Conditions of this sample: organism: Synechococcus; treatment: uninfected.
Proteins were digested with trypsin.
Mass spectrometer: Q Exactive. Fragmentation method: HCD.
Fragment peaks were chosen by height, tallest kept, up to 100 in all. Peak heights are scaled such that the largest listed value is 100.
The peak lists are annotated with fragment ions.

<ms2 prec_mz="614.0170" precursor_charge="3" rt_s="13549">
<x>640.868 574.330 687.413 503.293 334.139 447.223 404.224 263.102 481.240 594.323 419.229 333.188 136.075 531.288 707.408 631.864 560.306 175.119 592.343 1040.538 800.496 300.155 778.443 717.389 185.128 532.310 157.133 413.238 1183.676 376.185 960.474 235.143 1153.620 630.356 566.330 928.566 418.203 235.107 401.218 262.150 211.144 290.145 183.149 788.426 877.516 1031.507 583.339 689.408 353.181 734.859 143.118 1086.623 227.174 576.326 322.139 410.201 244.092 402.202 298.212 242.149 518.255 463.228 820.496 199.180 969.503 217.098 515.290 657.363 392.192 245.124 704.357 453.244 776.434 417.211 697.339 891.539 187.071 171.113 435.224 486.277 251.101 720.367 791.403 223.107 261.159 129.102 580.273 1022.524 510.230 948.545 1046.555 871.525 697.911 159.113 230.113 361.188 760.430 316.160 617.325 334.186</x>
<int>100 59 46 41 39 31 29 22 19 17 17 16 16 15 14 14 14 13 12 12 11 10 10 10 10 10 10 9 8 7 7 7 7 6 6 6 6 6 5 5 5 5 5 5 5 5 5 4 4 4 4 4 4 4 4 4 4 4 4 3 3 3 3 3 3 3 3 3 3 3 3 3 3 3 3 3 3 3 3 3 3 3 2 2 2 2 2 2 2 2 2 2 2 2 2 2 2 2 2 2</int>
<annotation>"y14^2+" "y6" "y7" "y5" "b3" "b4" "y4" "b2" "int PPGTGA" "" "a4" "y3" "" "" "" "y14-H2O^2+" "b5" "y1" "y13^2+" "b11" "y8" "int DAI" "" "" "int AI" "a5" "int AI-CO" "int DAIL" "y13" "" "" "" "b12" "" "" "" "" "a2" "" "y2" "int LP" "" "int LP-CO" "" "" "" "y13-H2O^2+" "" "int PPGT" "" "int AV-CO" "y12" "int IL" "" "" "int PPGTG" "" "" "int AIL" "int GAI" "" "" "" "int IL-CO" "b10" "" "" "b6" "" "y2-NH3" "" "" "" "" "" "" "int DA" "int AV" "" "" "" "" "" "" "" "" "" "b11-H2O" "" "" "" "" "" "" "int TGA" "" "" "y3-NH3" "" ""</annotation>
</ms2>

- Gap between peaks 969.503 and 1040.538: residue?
  The two peaks differ by 71.035; this matches alanine (A), residue mass 71.037.

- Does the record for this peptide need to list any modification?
  No, there is none to report.

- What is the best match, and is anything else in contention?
  * FDAILPPGTGAILAVAASR - 99%

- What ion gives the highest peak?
  The peak at m/z 640.868 belongs to y14^2+, i.e. the last 14 residues (PPGTGAILAVAASR), charge 2+.

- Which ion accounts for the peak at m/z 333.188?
  m/z 333.188: y3, the last 3 residues (ASR), charge 1+.